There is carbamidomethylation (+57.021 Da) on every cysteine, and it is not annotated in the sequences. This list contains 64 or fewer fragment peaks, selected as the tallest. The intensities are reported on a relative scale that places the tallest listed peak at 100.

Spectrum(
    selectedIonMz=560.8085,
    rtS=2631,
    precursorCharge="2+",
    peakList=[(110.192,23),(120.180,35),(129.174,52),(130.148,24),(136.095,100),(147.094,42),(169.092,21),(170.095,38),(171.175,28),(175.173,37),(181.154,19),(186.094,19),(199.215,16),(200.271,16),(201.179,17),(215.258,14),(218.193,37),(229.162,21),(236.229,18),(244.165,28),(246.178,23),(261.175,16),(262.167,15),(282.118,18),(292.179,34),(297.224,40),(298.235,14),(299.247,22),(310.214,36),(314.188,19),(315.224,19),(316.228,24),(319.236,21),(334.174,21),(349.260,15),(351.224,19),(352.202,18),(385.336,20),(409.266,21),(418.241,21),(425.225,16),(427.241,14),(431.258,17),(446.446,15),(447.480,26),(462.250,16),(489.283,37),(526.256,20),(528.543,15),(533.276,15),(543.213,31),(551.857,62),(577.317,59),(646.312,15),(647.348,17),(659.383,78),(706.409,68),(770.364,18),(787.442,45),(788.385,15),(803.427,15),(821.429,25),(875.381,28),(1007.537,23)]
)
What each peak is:
659.383 y_7
787.442 y_8
489.283 y_5
1007.537 y_10
334.174 b_3
418.241 y_4
462.250 b_4
Assignment: LGYQVAAVSGR 90%
Chemical formula: C49H81N15O15 | Calculated mass: 1119.6037 Da | Precursor error: -1.1 ppm | Matched intensity: 14% | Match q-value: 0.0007 | Measured neutral mass: 1119.602 Da

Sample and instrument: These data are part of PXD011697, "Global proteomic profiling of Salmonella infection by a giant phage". The sample originates from Salmonella phage SPN3US. Cells pelleted, boiled in SDS buffer, separated on 12% SDS-PAGE, each lane cut into six slices, reduced (TCEP), alkylated (iodoacetamide), trypsin digested in gel; HPLC-ESI-MS/MS on Orbitrap Fusion Lumos. Recorded for this sample: material: cells; medium: M9CA medium with glucose. The digest was prepared with trypsin. Instrument for these spectra: Orbitrap Fusion Lumos.